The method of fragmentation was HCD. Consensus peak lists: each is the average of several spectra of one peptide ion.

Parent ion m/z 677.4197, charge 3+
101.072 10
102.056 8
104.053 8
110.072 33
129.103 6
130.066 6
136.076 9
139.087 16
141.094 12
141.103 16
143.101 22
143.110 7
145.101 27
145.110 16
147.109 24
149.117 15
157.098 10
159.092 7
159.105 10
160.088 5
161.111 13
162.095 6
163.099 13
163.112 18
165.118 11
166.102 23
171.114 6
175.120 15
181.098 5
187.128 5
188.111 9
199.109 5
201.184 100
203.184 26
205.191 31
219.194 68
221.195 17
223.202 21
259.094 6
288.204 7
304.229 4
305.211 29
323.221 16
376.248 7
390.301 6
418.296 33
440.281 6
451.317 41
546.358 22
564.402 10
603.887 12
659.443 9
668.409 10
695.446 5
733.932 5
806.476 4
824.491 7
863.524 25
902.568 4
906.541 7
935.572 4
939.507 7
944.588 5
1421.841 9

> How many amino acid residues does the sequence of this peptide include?
The peptide is 9 residues long.

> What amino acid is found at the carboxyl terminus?
Lysine, K.

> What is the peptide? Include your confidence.
[iTRAQ8plex]-LQLK[iTRAQ8plex]DEMLK[iTRAQ8plex] - near certain

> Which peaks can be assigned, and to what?
y1: 451.317
b1: 418.296
intact tag: 305.211
b2: 546.358
b5(2+): 603.887
imm. Q: 101.072
y2: 564.402
b6(2+): 668.409
b3: 659.443
imm. M: 104.053
imm. E: 102.056
y4: 824.491
y5: 939.507
a1: 390.301
b7(2+): 733.932
y3: 695.446
y4-H2O: 806.476

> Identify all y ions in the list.
y1, y2, y3, y4 and y5.

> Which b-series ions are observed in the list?
b1, b2, b3, b5, b6 and b7.

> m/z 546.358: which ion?
The ion at m/z 546.358 is b2, corresponding to the first 2 residues (LQ), charge 1+.

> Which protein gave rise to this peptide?
Uncharacterized protein YdcH (ydcH, P0ACW6), residues 56 to 64.